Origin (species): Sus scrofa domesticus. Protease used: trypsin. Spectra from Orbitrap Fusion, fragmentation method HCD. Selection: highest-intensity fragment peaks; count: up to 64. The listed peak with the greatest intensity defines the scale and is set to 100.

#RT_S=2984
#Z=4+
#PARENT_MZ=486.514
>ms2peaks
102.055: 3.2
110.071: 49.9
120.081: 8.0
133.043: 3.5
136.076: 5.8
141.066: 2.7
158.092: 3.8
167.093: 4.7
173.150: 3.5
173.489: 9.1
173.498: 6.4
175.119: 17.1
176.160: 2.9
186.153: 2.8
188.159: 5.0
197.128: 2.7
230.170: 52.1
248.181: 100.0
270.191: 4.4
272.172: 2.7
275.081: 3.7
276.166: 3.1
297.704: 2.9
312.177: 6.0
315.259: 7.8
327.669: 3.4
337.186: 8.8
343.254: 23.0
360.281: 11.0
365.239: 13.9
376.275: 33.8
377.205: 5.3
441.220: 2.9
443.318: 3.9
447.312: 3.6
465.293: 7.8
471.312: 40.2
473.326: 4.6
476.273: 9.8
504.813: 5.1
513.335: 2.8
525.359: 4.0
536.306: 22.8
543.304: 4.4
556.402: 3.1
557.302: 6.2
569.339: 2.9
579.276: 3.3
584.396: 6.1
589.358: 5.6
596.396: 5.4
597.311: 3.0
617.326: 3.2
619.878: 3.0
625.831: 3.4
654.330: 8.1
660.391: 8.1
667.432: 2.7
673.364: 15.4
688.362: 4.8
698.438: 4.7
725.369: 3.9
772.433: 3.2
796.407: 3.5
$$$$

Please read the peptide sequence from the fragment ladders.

For precursor m/z 486.514 and charge 4+: neutral mass 1942.027 Da.

y ladder from the C-terminus, baseline water + proton = 19.018:
y1 376.275: +357.257 = K(+229.16)
y2 536.306: +160.031 = C(+57.02)
y3 673.364: +137.058 = H
y4 772.433: +99.069 = V
Whole peptide (MH+) minus the last y ion: 1170.60 = an open gap

b series, N-terminal residue first, counted from a proton (1.007):
b1 343.254: +342.247 = L/I with the terminal +229.16
b2 471.312: +128.058 = Q
b3 584.396: +113.084 = L/I
b4 698.438: +114.042 = N

b 698.438 plus y 772.433 differs from the neutral mass plus two protons by 473.17 = an open gap

Combined: (tmt)-LQLN(473.17 Da)VHC(cam)K(tmt). These steps give only the mass of each gap. Mass does not tell L from I, so L stands for either.

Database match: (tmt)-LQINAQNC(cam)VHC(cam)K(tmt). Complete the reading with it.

473.17 = AQNC(cam) (calculated 473.169)
The whole peptide comes to 1942.028 Da, against 1942.027 measured.

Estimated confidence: very strong
Fragment assignments: {"Imm-H": 110.071, "Imm-C(cam)": 133.043, "whole tag": 230.170, "a1+": 315.259, "y3++": 337.186, "b1+": 343.254, "y1+": 376.275, "a2+": 443.318, "b2+": 471.312, "y2+": 536.306, "a3+": 556.402, "y7-NH3++": 579.276, "b3+": 584.396, "y3+": 673.364, "b4+": 698.438, "y4+": 772.433}